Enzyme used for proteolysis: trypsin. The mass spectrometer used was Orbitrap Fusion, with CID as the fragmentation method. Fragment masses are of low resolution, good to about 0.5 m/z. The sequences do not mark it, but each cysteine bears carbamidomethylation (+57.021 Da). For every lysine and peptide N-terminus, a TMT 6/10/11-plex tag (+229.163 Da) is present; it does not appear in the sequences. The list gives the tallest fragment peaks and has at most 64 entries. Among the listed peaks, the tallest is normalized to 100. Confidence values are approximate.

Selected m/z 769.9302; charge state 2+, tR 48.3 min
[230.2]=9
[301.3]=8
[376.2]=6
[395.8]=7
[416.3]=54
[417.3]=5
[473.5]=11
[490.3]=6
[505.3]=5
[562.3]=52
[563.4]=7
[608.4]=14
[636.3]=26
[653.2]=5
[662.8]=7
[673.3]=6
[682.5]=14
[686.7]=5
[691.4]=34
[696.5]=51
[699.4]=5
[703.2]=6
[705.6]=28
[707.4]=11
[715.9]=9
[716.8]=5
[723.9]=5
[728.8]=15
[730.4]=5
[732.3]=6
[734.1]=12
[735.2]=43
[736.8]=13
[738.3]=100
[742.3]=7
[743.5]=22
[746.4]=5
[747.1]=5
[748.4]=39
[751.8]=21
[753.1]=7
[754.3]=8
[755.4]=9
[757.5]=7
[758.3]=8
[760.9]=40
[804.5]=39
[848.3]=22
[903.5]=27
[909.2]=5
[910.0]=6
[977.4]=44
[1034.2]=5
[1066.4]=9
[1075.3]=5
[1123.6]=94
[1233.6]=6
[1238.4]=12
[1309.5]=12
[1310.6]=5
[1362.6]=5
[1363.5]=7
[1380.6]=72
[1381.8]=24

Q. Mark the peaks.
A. b(1) (301.3) | b(2) (416.3) | b(2) isotope (417.3) | b(3) (473.5) | y(2) (505.3) | y(3) (562.3) | y(3) isotope (563.4) | a(4) (608.4) | b(4) (636.3) | y(4)-H2O (673.3) | y(4) (691.4) | b(9)^2+ (696.5) | a(5) (707.4) | b(5) (735.2) | p-H2O^2+ (760.9) | y(5) (804.5) | b(6) (848.3) | y(6) (903.5) | b(7) (977.4) | y(7) (1066.4) | y(8) (1123.6) | y(9) (1238.4)

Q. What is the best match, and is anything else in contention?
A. ADGYVLEGKE
Conf.: near certain, 99%
Could also be: nothing close